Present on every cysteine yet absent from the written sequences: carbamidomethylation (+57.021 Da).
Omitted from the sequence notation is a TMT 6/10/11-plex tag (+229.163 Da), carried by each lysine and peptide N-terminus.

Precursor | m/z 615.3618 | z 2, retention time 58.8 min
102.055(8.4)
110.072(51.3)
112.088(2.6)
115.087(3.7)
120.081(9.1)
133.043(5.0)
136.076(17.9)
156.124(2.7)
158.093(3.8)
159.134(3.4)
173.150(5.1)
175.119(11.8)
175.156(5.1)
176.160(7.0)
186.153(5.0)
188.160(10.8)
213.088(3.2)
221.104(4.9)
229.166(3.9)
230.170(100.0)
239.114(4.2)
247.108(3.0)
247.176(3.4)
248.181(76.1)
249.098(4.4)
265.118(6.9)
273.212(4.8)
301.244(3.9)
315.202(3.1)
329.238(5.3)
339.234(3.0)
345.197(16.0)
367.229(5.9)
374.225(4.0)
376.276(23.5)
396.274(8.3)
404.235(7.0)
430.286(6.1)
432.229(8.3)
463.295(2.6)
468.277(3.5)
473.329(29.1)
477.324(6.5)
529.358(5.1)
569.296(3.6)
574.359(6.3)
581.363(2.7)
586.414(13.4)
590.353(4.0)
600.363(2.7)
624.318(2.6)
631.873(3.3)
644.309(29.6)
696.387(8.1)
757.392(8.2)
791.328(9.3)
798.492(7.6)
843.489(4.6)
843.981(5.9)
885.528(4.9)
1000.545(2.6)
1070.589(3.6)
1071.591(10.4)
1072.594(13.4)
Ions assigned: [(230.17, "cleaved tag"), (345.20, "b1"), (376.28, "y1"), (404.24, "a2"), (432.23, "b2"), (473.33, "y2"), (586.41, "y3"), (644.31, "b4"), (757.39, "b5"), (798.49, "y5"), (885.53, "y6")]
Proposed peptide: DSPDLPK
Est. probability: 95%
Other contenders: none close
PTMs: only the fixed ones; Calculated monoisotopic mass: 1228.7069 Da; Precursor mass error: +1.7 ppm; From protein: Albumin (ALB, P02769); Protein positions: 132-138

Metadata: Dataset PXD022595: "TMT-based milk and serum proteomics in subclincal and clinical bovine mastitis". The sample analysed here came from Bos taurus. Recorded for this sample: material: serum. Digested with trypsin. Spectrometer: Q Exactive.